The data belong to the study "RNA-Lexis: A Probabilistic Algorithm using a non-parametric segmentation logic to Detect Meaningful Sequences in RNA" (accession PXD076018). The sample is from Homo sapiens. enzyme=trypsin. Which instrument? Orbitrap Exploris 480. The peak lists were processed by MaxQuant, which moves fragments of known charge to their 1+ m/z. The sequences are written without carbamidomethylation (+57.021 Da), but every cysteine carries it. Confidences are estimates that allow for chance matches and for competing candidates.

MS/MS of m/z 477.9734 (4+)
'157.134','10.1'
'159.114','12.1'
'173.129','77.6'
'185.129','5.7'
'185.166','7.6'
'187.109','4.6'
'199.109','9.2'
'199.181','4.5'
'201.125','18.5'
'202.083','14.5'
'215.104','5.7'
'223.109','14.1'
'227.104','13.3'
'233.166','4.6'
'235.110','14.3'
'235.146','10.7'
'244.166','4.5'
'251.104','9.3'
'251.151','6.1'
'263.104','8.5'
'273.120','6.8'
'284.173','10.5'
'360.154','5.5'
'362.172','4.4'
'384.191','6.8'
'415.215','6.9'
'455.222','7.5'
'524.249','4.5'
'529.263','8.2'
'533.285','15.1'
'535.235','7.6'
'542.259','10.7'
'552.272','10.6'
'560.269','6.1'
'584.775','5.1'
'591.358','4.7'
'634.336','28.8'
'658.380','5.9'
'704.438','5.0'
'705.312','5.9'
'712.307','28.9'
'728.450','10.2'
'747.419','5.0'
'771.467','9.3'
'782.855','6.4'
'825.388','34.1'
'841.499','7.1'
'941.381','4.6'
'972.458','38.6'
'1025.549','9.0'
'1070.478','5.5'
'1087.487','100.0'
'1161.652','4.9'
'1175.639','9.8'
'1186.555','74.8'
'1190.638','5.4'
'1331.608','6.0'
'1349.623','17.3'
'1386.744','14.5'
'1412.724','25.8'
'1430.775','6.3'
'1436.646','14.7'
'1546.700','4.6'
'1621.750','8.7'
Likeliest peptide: SLSGGASYVDFLCHMHK
Reliability: 0.99
Modifications: only the fixed ones | Formula: C83H125N23O25S2 | Theoretical neutral mass: 1907.8658 Da | Share of listed intensity explained: 66% | Cleavages seen: 13 of 16 | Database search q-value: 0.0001 | From protein: Protein transport protein Sec24C (SEC24C, P53992) | Location: 1071-1087 | Taxon: Homo sapiens | Residues the ladder does not order: S1-L2, G5-A6, H16-K17
Fragment ions:
ion	m/z
a2	173.129
int. VD-CO	187.109
b2	201.125
int. SGG	202.083
int. VD	215.104
int. SY-CO	223.109
int. DF-CO	235.110
int. SY	251.104
int. DF	263.104
int. SGGA	273.120
y2	284.173
int. VDF	362.172
b5-H2O	384.191
y3	415.215
b6-H2O	455.222
b7-H2O	542.259
y4	552.272
b7	560.269
y9-H2O(2+)	584.775
y5	712.307
y13(2+)	782.855
y6	825.388
y7	972.458
y8	1087.487
y9	1186.555
y10-H2O	1331.608
y10	1349.623
y11	1436.646
y13-H2O	1546.700
y14	1621.750